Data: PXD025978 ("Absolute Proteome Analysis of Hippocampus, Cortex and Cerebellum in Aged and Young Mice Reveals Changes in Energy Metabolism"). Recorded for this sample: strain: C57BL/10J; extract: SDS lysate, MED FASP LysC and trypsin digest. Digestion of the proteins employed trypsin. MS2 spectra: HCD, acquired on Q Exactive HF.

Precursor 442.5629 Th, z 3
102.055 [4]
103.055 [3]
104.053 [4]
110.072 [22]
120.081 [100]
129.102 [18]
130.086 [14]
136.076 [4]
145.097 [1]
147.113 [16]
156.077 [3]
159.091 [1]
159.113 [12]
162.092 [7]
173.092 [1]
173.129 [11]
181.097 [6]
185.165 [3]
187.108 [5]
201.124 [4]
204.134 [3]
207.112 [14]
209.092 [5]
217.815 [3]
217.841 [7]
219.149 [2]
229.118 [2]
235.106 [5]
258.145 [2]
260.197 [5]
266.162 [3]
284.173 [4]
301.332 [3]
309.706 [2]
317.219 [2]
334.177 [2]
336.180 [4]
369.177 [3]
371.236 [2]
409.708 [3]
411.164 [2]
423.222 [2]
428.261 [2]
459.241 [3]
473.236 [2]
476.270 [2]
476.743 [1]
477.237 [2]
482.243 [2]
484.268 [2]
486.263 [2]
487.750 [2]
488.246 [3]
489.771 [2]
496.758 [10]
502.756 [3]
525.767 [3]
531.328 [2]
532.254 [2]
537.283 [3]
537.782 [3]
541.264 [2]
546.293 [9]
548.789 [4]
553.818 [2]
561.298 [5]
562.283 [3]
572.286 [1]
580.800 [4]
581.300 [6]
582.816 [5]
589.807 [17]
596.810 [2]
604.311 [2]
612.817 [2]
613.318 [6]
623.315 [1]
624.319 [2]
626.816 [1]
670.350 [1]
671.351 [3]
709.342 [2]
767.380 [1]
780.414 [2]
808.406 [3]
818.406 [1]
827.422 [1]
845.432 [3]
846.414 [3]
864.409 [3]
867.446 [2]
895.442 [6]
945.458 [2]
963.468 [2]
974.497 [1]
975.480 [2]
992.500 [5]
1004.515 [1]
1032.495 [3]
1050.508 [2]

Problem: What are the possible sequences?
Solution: FSVFYRNQHK [99%]

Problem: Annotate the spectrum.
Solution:
110.07: imm. H
120.08: imm. F
129.10: y1-H2O
130.09: y1-NH3
136.08: imm. Y
147.11: y1
159.11: int(SV-CO)
187.11: int(SV)
207.11: a2
235.11: b2
266.16: y2-H2O
284.17: y2
334.18: b3
423.22: y6++
488.25: y7-NH3++
496.76: y7++
537.78: y8-NH3++
546.29: y8++
580.80: y9-H2O++
581.30: y9-NH3++
589.81: y9++
845.43: y6
975.48: y7-NH3
992.50: y7

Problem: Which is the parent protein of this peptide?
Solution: Phytanoyl-CoA hydroxylase-interacting protein-like (Phyhipl, Q8BGT8), residues 182 to 191.